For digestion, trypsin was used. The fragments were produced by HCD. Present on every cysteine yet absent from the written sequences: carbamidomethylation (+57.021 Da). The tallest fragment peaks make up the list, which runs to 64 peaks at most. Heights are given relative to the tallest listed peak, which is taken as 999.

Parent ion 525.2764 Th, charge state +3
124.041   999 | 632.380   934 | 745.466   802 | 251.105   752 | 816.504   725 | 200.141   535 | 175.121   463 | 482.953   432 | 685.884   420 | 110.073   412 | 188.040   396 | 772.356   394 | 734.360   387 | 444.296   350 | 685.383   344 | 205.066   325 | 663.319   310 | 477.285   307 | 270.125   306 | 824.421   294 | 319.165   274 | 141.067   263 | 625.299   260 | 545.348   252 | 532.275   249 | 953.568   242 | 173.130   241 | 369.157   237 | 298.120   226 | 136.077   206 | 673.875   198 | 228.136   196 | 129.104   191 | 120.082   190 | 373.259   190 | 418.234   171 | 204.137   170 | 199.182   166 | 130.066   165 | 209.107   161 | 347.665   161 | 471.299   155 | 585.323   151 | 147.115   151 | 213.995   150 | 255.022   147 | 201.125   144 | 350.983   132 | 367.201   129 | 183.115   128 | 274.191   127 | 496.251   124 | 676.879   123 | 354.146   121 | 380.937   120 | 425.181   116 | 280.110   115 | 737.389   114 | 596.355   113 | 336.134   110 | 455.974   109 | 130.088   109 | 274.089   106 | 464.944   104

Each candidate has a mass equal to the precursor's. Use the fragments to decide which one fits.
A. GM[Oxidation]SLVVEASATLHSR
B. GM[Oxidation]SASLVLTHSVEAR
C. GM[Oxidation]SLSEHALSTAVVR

The answer is GM[Oxidation]SLSEHALSTAVVR, option C. A count of matched b and y ions gives 4 for A, 3 for B and 13 for C.

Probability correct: 0.99
Peak annotations:
m/z 110.07: Imm-H
m/z 141.07: b2-CH4SO
m/z 175.12: y1
m/z 205.07: b2
m/z 274.09: b3-H2O
m/z 274.19: y2
m/z 336.13: int. SEH-H2O
m/z 354.15: int. SEH
m/z 373.26: y3
m/z 425.18: int. SEHA
m/z 444.30: y4
m/z 477.29: y9(2+)
m/z 545.35: y5
m/z 585.32: y11(2+)
m/z 632.38: y6
m/z 685.38: y13(2+)
m/z 685.88: y13(2+)+i
m/z 745.47: y7
m/z 816.50: y8
m/z 953.57: y9